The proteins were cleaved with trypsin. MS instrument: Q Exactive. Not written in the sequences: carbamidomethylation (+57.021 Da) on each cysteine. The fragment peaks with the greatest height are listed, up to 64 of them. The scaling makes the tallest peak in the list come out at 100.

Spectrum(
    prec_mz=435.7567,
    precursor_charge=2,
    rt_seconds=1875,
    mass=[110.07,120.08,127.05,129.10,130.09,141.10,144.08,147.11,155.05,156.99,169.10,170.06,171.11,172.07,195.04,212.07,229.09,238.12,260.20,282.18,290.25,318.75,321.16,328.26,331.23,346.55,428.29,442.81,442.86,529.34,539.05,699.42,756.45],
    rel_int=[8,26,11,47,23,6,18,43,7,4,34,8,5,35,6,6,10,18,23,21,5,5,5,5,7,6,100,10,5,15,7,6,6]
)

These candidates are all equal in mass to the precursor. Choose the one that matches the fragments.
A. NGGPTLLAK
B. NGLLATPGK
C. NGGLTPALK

C, peptide NGGLTPALK. For the b and y ions, the match counts are 5 for A, 3 for B and 7 for C.

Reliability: 99%
Peak labels: y1-H2O = 129.10, y1-NH3 = 130.09, internal-PA-CO = 141.10, a2 = 144.08, y1 = 147.11, b2-NH3 = 155.05, internal-PA = 169.10, internal-GL = 171.11, b2 = 172.07, b3-NH3 = 212.07, b3 = 229.09, y2 = 260.20, internal-PAL = 282.18, y3 = 331.23, y4 = 428.29, y5 = 529.34